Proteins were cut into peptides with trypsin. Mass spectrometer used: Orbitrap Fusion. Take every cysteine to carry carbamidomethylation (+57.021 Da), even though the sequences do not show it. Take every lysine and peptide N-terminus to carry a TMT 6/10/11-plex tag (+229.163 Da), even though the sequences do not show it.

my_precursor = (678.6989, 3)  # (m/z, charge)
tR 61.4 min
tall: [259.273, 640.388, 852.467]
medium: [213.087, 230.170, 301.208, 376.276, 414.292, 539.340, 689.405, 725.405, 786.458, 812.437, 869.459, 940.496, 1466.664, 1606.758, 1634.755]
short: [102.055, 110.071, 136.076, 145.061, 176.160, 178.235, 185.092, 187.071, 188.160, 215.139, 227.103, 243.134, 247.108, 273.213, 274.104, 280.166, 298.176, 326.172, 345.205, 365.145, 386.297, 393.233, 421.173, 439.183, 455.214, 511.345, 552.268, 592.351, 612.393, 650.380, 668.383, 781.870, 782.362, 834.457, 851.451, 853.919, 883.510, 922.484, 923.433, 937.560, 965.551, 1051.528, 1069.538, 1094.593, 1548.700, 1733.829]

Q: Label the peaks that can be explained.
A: 852.467 b6, 640.388 b4, 414.292 b2, 539.340 y2, 376.276 y1, 869.459 y6, 213.087 int(PD), 230.170 whole tag, 725.405 y4, 301.208 b1, 940.496 y7, 812.437 y5, 612.393 a4, 668.383 y3, 965.551 b7, 386.297 a2, 834.457 b6-H2O, 455.214 int(EPDI), 326.172 int(PDI), 1069.538 y8, 1094.593 b8, 136.076 Imm-Y, 851.451 y6-H2O, 273.213 a1, 511.345 b3, 243.134 int(IE), 102.055 Imm-E, 227.103 int(PE), 1051.528 y8-H2O, 187.071 int(GE), 552.268 int(PEPDI), 185.092 int(PD-CO), 937.560 a7, 274.104 int(SGE), 145.061 int(GS), 922.484 y7-H2O, 215.139 int(IE-CO), 439.183 int(PEPD)

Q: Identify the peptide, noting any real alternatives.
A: ALPEPDIEAGSGEYK [confident]

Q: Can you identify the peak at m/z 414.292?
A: The peak at m/z 414.292 is b2: the first 2 residues (AL), charge 1+.